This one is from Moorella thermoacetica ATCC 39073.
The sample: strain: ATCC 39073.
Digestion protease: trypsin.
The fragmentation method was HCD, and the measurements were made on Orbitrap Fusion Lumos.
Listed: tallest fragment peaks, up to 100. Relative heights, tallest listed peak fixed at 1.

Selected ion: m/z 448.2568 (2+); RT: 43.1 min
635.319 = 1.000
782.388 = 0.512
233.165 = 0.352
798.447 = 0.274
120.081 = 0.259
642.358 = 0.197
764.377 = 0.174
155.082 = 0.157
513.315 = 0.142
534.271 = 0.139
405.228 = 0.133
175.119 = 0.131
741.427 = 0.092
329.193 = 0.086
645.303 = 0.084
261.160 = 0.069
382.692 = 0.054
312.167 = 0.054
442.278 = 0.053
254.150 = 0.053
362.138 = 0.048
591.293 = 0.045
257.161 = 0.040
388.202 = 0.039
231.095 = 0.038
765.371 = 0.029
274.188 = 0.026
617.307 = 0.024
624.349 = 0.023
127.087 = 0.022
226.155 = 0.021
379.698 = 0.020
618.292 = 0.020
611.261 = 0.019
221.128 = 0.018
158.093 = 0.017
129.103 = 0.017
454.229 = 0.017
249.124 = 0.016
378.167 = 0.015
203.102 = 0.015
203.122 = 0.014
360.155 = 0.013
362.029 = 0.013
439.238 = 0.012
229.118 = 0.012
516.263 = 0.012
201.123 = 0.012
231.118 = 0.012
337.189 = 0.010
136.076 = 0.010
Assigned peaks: a(2) (127.087), b(2) (155.082), y(1)-NH3 (158.093), y(1) (175.119), a(3) (226.155), b(3) (254.150), y(5)(2+) (257.161), y(3)-NH3 (312.167), y(3) (329.193), y(4) (442.278), b(5) (454.229), y(5) (513.315), y(6)-H2O (624.349), y(6) (642.358), y(7) (741.427), y(8) (798.447)
Candidates, best first: {"PGVEALPGR": "90%"}
Monoisotopic mass: 894.4923 Da
Precursor error: +7.5 ppm
Share of listed intensity explained: 30%
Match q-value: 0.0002
Observed mass: 894.499 Da